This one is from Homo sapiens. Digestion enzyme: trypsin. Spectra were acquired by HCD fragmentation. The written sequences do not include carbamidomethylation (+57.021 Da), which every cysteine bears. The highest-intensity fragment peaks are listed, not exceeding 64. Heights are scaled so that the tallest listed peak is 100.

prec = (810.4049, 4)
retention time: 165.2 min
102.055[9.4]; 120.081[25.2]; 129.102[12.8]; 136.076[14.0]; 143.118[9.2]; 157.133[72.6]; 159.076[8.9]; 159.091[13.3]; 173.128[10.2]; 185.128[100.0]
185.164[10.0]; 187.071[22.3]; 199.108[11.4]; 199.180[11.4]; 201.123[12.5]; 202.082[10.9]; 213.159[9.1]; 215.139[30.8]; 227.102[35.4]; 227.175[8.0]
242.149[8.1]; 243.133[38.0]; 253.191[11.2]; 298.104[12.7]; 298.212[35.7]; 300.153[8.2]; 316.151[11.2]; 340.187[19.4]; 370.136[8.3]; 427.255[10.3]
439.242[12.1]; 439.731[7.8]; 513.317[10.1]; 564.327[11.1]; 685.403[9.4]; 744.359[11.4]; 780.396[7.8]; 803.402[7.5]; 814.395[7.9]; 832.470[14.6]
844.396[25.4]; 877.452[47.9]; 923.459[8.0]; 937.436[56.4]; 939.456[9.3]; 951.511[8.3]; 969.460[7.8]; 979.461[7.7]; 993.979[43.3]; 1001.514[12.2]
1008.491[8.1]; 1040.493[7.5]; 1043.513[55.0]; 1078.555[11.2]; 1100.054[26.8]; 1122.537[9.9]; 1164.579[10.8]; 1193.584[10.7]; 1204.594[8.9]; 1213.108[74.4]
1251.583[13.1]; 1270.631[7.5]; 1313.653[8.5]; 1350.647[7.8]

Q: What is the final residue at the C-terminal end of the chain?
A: K (lysine).

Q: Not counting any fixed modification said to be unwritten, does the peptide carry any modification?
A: No reportable modification.

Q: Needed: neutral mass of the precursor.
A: Mass (neutral) 3237.590 Da, computed as (m/z − 1.00728) × 4.

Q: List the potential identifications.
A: ALLEGESNPEIVIWAEHVENMPSEFRNK (prob. 99%)

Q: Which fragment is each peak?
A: 102.06 [immonium E] | 120.08 [immonium F] | 129.10 [y1-H2O] | 157.13 [a2] | 159.08 [internal-EG-CO] | 159.09 [immonium W] | 185.13 [b2] | 185.16 [internal-IV-CO] | 187.07 [internal-EG] | 199.11 [internal-PE-CO] | 199.18 [internal-LL-CO] | 202.08 [internal-SN] | 213.16 [internal-IV] | 215.14 [internal-LE-CO] | 227.10 [internal-PE] | 227.18 [internal-LL] | 243.13 [internal-LE] | 298.21 [b3] | 300.15 [internal-LEG] | 340.19 [internal-PEI] | 427.26 [b4] | 564.33 [y4] | 744.36 [y12²⁺] | 780.40 [y6] | 814.40 [b8] | 844.40 [y14²⁺] | 877.45 [y7] | 937.44 [y15²⁺] | 993.98 [y16²⁺] | 1008.49 [y8] | 1040.49 [b10] | 1043.51 [y17²⁺] | 1100.05 [y18²⁺] | 1122.54 [y9] | 1164.58 [y19²⁺] | 1204.59 [y20-NH3²⁺] | 1213.11 [y20²⁺] | 1251.58 [y10] | 1350.65 [y11]

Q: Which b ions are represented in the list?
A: b2, b3, b4, b8 and b10.

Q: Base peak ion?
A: The ion observed at m/z 185.128 is b2. It represents the first 2 residues (AL), charge 1+.

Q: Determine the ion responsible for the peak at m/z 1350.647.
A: mz=1350.647; ion=y11; description=the last 11 residues (VENMPSEFRNK), charge 1+

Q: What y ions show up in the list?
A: y4, y6, y7, y8, y9, y10, y11, y12, y14, y15, y16, y17, y18, y19 and y20.